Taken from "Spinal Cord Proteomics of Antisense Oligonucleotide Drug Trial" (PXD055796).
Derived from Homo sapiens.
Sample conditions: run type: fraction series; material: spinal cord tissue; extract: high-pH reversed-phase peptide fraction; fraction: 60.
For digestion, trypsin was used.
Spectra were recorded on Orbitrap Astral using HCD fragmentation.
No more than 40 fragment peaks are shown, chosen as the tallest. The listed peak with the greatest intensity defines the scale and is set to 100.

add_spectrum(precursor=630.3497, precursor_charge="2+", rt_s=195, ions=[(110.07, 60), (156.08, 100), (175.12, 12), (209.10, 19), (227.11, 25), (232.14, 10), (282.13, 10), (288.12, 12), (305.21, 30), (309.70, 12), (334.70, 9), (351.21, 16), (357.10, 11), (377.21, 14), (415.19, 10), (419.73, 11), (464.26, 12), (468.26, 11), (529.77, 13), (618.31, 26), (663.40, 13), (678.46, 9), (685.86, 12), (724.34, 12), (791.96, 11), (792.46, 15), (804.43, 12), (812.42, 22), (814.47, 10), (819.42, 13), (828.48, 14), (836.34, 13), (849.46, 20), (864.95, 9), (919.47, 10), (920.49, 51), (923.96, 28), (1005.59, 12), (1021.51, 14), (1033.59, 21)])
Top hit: (tmtpro)-GSLTEGALAH
How sure: 0.99
Also possible: none in contention
PTMs: a TMTpro tag on the N-terminus; Molecular formula: C48[13C]7H91N13[15N]2O18; Calculated mass: 1258.6842 Da; Mass error: +0.5 ppm; Explained intensity: 50%; Bond coverage: 6 of 9; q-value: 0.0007; Organism: Homo sapiens; Order taken from the database: G1-T4
Assignments: y1 = 156.08 | imm. H = 110.07 | b7 = 920.49 | whole tag = 305.21 | y2 = 227.11 | b8 = 1033.59 | b6 = 849.46 | y2-18 = 209.10 | b4 = 663.40 | a8 = 1005.59 | internal TEG = 288.12 | y5 = 468.26